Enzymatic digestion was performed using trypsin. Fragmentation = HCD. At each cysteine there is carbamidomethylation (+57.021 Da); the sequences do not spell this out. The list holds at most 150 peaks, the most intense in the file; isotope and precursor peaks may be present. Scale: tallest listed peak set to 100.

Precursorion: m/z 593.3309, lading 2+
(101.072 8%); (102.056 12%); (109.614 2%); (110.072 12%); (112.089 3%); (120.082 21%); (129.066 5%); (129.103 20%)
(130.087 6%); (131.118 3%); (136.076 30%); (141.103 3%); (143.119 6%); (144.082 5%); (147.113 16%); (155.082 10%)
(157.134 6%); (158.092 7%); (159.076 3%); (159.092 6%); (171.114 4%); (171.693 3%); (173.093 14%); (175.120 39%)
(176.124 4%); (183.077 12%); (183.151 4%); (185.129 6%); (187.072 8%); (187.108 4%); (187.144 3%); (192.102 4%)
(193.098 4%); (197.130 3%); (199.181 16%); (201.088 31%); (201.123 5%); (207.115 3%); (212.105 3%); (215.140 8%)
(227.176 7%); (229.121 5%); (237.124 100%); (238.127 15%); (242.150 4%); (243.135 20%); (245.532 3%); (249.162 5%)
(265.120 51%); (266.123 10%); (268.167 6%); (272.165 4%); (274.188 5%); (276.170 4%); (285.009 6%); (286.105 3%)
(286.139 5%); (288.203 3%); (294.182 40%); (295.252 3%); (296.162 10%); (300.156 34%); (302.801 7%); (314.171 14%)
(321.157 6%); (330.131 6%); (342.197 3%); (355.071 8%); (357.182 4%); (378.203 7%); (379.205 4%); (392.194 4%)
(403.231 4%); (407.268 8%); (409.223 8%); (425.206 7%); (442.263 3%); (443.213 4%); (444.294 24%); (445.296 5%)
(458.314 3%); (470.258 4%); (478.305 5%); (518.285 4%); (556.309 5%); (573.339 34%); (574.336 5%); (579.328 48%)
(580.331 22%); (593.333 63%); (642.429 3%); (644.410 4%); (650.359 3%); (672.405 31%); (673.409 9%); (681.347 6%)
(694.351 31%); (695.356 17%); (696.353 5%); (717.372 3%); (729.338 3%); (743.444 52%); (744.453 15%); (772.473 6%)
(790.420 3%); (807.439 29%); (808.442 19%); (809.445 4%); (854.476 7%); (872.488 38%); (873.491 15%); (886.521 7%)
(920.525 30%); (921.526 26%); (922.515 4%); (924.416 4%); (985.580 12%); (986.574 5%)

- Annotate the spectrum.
  * 175.120 = y1 +R
* 274.188 = y2 +V
* 444.294 = y4 +GL
* 573.339 = y5 +E
* 672.405 = y6 +V
* 743.444 = y7 +A
* 872.488 = y8 +E
* 985.580 = y9 +L
* 201.088 = b2 +EA
* 314.171 = b3 +L
* 443.213 = b4 +E
* 158.092 = y1-NH3
* 556.309 = y5-NH3
* 854.476 = y8-H2O
* 183.077 = b2-H2O
* 296.162 = b3-H2O
* 425.206 = b4-H2O
* 102.056 = a1
* 173.093 = a2
* 593.333 = parent 2+
* 286.139 = int VEG
* 300.156 = int EAV
* 112.089 = imm R-NH3
* 176.124 = y1 iso1
* 445.296 = y4 iso1
* 673.409 = y6 iso1
* 744.453 = y7 iso1
* 873.491 = y8 iso1

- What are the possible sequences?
  1. EALEAVEGLVR (99%)
Probable second peptide in the scan: TYLLDGIAYR, 2+, precursor 592.82. Ions: b2 265.120, b3 378.203, y3 409.223, y5 579.328, y6 694.351, y7 807.439, y8 920.525